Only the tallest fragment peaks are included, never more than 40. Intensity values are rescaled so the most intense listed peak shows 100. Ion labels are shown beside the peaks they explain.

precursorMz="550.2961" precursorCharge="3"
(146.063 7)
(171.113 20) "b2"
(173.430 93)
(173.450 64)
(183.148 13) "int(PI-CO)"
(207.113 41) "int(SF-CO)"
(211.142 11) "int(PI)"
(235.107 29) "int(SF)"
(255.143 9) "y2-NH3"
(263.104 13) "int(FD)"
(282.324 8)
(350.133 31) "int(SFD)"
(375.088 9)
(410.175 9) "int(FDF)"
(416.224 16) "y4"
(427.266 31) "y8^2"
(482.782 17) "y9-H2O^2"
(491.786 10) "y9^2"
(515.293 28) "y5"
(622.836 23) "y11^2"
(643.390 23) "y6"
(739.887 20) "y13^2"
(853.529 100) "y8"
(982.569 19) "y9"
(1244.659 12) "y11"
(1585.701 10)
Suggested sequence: GLSFDFEPIKVSGPR
Chance of being right: 99%
Molecular formula: C76H117N19O22
Calculated monoisotopic mass: 1647.8621 Da
Matched intensity: 71%
Cleavages seen: 7 of 14
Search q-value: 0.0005
Species: Clostridioides difficile
Order not shown by the fragments: G1-L2, S3-F4, D5-F6, P8-I9, S12-R15

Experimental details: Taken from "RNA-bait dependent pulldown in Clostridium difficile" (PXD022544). The sample was prepared from Clostridioides difficile 630. Conditions of this sample: strain: 630; material: cell lysate; extract: RNA-bait pull-down eluate (streptavidin beads). Protein digestion was performed with trypsin. Fragmentation by HCD; spectra measured on Orbitrap Fusion.